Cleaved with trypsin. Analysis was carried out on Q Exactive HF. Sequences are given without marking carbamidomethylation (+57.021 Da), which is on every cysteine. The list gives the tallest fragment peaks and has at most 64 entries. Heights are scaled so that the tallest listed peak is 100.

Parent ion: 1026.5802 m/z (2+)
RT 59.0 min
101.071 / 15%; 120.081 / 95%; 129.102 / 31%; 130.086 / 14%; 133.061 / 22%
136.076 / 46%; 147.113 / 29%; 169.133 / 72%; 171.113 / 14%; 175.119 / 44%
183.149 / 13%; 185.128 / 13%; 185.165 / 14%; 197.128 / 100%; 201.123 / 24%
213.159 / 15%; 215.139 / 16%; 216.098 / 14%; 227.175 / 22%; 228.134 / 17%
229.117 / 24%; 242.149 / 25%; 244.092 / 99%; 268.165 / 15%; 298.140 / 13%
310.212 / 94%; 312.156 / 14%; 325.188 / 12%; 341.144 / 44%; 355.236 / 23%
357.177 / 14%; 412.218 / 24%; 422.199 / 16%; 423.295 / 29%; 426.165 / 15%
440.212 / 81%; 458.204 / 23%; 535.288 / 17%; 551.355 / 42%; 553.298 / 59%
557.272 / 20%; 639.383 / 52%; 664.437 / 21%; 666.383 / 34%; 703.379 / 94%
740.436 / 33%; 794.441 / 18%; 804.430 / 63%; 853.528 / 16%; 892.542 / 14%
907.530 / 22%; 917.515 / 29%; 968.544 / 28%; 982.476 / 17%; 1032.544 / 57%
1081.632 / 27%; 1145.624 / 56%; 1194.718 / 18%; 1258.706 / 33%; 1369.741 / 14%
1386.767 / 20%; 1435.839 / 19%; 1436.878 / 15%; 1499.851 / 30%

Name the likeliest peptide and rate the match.
DQPVILQLLDITPAM[+15.9949]AAVK 99%

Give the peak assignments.
internal PV = 197.128 | b2 = 244.092 | internal PVI = 310.212 | y7 = 703.379 | b4 = 440.212 | internal PV-28 = 169.133 | y8 = 804.430 | b5 = 553.298 | y10 = 1032.544 | y11 = 1145.624 | y7-64 = 639.383 | b3 = 341.144 | internal PVILQ = 551.355 | b6 = 666.383 | y12 = 1258.706 | y1-18 = 129.102 | y14 = 1499.851 | internal PVIL = 423.295 | y9 = 917.515 | y1 = 147.113 | y10-64 = 968.544 | y11-64 = 1081.632 | internal LQ = 242.149 | a4 = 412.218 | internal LD = 229.117 | internal LD-28 = 201.123 | internal ILQ = 355.236 | internal PAM[+15.9949]AA = 458.204 | b8 = 907.530 | internal IL = 227.175 | internal PVILQL = 664.437 | y13 = 1386.767 | internal PAM[+15.9949]AAV = 557.272 | b7 = 794.441 | y12-64 = 1194.718 | y5 = 535.288 | internal IT = 215.139 | b4-18 = 422.199 | internal VI = 213.159 | immonium Q = 101.071 | y1-17 = 130.086 | y13-17 = 1369.741 | internal AV = 171.113 | a2 = 216.098 | internal VI-28 = 185.165 | internal QPV = 325.188

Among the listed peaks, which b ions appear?
b2, b3, b4, b5, b6, b7 and b8.

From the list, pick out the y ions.
y1, y5, y7, y8, y9, y10, y11, y12, y13 and y14.

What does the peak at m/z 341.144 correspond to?
The signal at m/z 341.144 is annotated b3: the first 3 residues (DQP), charge 1+.